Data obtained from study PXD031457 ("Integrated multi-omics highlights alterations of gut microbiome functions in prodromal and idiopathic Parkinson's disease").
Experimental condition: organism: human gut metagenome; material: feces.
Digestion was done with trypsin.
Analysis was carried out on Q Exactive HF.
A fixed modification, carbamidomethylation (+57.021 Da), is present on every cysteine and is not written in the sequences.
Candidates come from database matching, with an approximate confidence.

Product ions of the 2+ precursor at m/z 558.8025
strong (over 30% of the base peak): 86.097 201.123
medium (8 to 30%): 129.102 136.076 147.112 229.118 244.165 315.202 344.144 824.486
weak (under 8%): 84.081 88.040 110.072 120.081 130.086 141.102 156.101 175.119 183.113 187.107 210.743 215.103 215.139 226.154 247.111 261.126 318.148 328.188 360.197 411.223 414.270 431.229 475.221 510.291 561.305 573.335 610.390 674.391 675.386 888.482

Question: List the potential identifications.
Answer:
  DIDVIM[Oxidation]VAPK [99%]

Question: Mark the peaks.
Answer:
y1+ 147.112
y2+ 244.165
y3+ 315.202
y4+ 414.270
y5+ 561.305
y6+ 674.391
y8+ 888.482
b2+ 229.118
b3+ 344.144
y1-H2O+ 129.102
y1-NH3+ 130.086
y2-H2O+ 226.154
y6-CH4SO+ 610.390
y8-CH4SO+ 824.486
a1+ 88.040
a2+ 201.123
internal DV-CO 187.107
internal DV 215.103
internal M[Oxidation]V 247.111
internal IM[Oxidation] 261.126
internal M[Oxidation]VA 318.148
internal IDV 328.188
internal VIM[Oxidation] 360.197
internal IM[Oxidation]VA 431.229
internal DVIM[Oxidation] 475.221
immonium K-NH3 84.081
immonium L/I 86.097
y6+ iso1 675.386

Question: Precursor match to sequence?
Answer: Theoretical m/z = 558.8021, thus error = +0.7 ppm.

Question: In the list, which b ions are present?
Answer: b2 and b3.

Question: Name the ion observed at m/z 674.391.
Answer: mz=674.391; ion=y6+; description=the last 6 residues (IMVAPK), charge 1+

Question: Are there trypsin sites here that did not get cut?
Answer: No missed cleavages.